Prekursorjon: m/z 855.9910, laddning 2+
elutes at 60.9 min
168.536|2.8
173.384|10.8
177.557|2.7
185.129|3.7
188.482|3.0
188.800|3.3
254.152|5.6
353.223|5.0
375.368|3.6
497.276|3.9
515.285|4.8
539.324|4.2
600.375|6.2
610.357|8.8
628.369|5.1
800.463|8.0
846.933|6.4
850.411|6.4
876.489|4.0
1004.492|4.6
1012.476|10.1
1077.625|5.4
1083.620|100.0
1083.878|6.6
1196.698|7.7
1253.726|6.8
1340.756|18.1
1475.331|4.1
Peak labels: 185.129 (b2) | 254.152 (b3-H2O) | 353.223 (b4-H2O) | 497.276 (b6-H2O) | 515.285 (b6) | 600.375 (a7) | 610.357 (b7-H2O) | 628.369 (b7) | 800.463 (y7) | 1083.620 (y10) | 1196.698 (y11) | 1253.726 (y12) | 1340.756 (y13)
Possible peptides:
- IASVSGLPSVAVNEVLR (strong, 90%)
Mods: none
Monoisotopic mass: 1709.9676 Da
Precursor mass error: -0.1 ppm
Explained intensity: 70%
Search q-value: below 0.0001
Protein: ATP synthase subunit alpha (atpA, A0A0D8FX63)
Species: Ferrimicrobium acidiphilum
Neutral mass: 1709.967 Da
Cleavage: one end was not made by the enzyme

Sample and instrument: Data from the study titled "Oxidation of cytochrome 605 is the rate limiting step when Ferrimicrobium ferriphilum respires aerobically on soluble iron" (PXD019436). Origin (species): Ferrimicrobium acidiphilum DSM 19497. Sample conditions: strain: DSM 19497; material: cells. The proteins were cleaved with trypsin. How were the spectra acquired? On Orbitrap Fusion, using HCD.